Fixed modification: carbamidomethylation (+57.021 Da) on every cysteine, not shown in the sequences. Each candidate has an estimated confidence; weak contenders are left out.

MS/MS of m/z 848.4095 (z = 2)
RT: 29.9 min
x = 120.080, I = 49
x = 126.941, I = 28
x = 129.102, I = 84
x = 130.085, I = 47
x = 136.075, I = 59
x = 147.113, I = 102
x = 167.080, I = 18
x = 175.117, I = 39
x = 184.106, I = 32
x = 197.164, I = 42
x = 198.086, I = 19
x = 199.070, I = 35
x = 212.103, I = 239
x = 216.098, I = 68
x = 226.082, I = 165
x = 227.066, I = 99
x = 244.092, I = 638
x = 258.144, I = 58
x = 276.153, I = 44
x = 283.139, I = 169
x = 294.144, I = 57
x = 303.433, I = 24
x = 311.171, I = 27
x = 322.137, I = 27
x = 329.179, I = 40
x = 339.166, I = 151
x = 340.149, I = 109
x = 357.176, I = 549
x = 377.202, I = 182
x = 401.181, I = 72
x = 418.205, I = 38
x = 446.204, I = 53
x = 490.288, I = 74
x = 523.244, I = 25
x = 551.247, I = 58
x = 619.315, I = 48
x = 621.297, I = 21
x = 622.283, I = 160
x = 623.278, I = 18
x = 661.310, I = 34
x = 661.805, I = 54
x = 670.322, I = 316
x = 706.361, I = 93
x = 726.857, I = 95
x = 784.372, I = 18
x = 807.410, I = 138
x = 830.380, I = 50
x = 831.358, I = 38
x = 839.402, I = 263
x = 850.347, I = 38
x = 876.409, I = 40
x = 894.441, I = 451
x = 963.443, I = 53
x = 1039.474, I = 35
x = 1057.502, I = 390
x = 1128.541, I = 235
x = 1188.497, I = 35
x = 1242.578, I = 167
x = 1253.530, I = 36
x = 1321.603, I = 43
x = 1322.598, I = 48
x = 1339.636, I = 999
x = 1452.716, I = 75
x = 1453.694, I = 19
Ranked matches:
  QDLPNAYSTSEITEK - high, 99%
Modifications: none
Molecular formula: C72H114N18O29
Monoisotopic mass: 1694.7999 Da
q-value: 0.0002
Precursor neutral mass: 1694.804 Da
Peak labels: 1339.636 y12, 244.092 b2, 357.176 b3, 894.441 y8, 1057.502 y9, 670.322 y12^2+, 839.402 precursor-18^2+, 212.103 int. PN, 1128.541 y10, 377.202 y3, 283.139 int. PNA, 1242.578 y11, 226.082 b2-18, 622.283 b6-17, 339.166 b3-18, 807.410 y7, 340.149 b3-17, 147.113 y1, 227.066 b2-17, 726.857 y13^2+, 706.361 y6, 129.102 y1-18, 1452.716 y13, 490.288 y4, 216.098 a2, 136.075 immonium Y, 551.247 b5-17, 258.144 y2-18, 661.805 y12-17^2+, 446.204 int. PNAY, 1322.598 y12-17, 130.085 y1-17, 276.153 y2, 329.179 a3, 661.310 y12-18^2+, 184.106 int. PN-28, 322.137 int. AYS, 621.297 b6-18, 784.372 y14^2+

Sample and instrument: Proteolytic enzyme: trypsin. Ion dissociation was performed by HCD.